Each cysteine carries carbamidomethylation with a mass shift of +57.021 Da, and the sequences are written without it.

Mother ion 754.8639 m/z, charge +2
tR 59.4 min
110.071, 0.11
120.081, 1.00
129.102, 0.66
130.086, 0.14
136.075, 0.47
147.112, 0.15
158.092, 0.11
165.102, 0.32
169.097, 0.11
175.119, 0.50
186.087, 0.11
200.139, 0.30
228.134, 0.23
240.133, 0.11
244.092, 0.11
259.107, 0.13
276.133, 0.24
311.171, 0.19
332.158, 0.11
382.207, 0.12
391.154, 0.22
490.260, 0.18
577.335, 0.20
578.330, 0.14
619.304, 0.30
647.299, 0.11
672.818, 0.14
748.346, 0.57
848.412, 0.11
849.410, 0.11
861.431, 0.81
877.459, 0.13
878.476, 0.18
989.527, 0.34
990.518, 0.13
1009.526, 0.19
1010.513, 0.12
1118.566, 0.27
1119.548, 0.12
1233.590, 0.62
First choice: FQDEKLEEVTDR, high, 99%
Mods: none; Formula: C64H101N17O25; Precursor mass error: -1.5 ppm; Explained intensity: 52%; Bonds covered: 8 of 11; Protein's organism: Mytilus edulis; Precursor neutral mass: 1507.713 Da; Order taken from the database: F1-Q2, V9-D11
Marked peaks:
110.071, 0.11 (none)
120.081, 1.00 (imm(F))
129.102, 0.66 (none)
130.086, 0.14 (none)
136.075, 0.47 (none)
147.112, 0.15 (none)
158.092, 0.11 (y_1-NH3)
165.102, 0.32 (none)
169.097, 0.11 (none)
175.119, 0.50 (y_1)
186.087, 0.11 (none)
200.139, 0.30 (none)
228.134, 0.23 (none)
240.133, 0.11 (none)
244.092, 0.11 (int QD)
259.107, 0.13 (b_2-NH3)
276.133, 0.24 (b_2)
311.171, 0.19 (none)
332.158, 0.11 (none)
382.207, 0.12 (none)
391.154, 0.22 (none)
490.260, 0.18 (y_4)
577.335, 0.20 (none)
578.330, 0.14 (none)
619.304, 0.30 (y_5)
647.299, 0.11 (none)
672.818, 0.14 (y_11-NH3++)
748.346, 0.57 (y_6)
848.412, 0.11 (none)
849.410, 0.11 (none)
861.431, 0.81 (y_7)
877.459, 0.13 (none)
878.476, 0.18 (none)
989.527, 0.34 (y_8)
990.518, 0.13 (none)
1009.526, 0.19 (none)
1010.513, 0.12 (none)
1118.566, 0.27 (y_9)
1119.548, 0.12 (none)
1233.590, 0.62 (y_10)

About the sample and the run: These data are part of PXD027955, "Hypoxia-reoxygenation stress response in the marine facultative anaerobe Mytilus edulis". Taxon: Mytilus edulis. Experimental condition: material: digestive gland mitochondria; extract: phosphoprotein enrichment; treatment: hypoxia-reoxygenation (10 min anoxia, 15 min reoxygenation). Proteins were digested with trypsin. MS used: Q Exactive.